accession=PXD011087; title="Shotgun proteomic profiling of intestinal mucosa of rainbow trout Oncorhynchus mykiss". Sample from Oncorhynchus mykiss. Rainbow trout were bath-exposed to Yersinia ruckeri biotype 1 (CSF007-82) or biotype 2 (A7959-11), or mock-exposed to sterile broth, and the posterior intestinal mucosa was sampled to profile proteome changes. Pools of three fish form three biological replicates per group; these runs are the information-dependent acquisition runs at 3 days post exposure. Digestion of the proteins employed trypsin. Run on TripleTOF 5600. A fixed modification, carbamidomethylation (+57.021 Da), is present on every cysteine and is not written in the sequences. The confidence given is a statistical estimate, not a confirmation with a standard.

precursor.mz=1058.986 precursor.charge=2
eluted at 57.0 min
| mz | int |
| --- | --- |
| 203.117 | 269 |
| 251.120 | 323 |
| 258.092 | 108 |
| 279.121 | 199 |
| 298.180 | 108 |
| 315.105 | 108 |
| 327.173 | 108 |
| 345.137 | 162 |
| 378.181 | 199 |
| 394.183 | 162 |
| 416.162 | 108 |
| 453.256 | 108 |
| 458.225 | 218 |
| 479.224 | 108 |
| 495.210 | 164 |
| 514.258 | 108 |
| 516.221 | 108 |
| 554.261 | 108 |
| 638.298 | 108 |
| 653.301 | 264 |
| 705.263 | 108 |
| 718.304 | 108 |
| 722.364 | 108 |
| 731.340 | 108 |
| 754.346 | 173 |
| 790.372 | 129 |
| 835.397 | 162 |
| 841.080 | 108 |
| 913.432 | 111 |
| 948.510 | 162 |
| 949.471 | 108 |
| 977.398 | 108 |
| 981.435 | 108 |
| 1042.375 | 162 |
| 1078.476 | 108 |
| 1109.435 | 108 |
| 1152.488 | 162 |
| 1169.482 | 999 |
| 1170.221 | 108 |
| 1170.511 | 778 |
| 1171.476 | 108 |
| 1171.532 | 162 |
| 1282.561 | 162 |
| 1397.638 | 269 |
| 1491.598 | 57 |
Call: FMVITENIPCGTTGTTCSK
Match confidence: strong
Mods: only the fixed ones; Formula: C88H145N23O31S3; Share of listed intensity explained: 38%; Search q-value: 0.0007; Measured neutral mass: 2115.957 Da; Order taken from the database: F1-M2, I4-N7, P9-T12, G14-K19
Fragment ions: y6 (653.301) | y7 (754.346) | y11 (1169.482) | y12 (1282.561) | b2 (279.121) | b3 (378.181) | b7 (835.397) | y11-NH3 (1152.488) | a2 (251.120) | int TEN (345.137) | int ITEN (458.225)